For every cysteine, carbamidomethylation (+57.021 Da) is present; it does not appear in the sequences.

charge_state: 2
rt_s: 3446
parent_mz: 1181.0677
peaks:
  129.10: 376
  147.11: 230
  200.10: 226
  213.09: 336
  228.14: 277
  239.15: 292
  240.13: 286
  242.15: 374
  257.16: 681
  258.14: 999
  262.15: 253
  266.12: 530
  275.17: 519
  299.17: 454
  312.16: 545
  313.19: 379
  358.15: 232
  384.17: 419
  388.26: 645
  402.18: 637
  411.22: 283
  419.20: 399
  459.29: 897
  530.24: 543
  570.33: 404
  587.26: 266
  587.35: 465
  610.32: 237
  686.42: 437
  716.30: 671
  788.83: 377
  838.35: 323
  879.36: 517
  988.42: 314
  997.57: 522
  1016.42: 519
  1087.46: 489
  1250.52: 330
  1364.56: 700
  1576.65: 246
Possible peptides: {"YTHQGEYHAYNPDVVQALQK": "99%"}
Calculated monoisotopic mass: 2360.1186 Da
Protein match: Glutamate synthase [NADPH] large chain (gltB, B4EXM7)
Protein positions: 786-805
Taxon: Proteus mirabilis
Order not fixed by the main ion series: Y1-H3, P12-D13
Peaks accounted for: y1 = 147.11, y2 = 275.17, y3 = 388.26, y4 = 459.29, y5 = 587.35, y6 = 686.42, y9 = 997.57, b3 = 402.18, b4 = 530.24, b5 = 587.26, b6 = 716.30, b7 = 879.36, b8 = 1016.42, b9 = 1087.46, b10 = 1250.52, b11 = 1364.56, b13 = 1576.65, b13^2 = 788.83, b14^2 = 838.35, y1-18 = 129.10, y2-18 = 257.16, y2-17 = 258.14, y5-17 = 570.33, b3-18 = 384.17, a8 = 988.42, internal QA = 200.10, internal PD = 213.09, internal VQ = 228.14, internal LQ = 242.15, internal HQ = 266.12, internal VQA = 299.17, internal PDV = 312.16, internal QAL = 313.19, internal PDVV = 411.22, internal PDVVQA = 610.32

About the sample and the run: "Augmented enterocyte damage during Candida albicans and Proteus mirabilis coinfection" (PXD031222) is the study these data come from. The study's record names Candida albicans and Proteus mirabilis HI4320. enzyme=trypsin. Run on Q Exactive HF.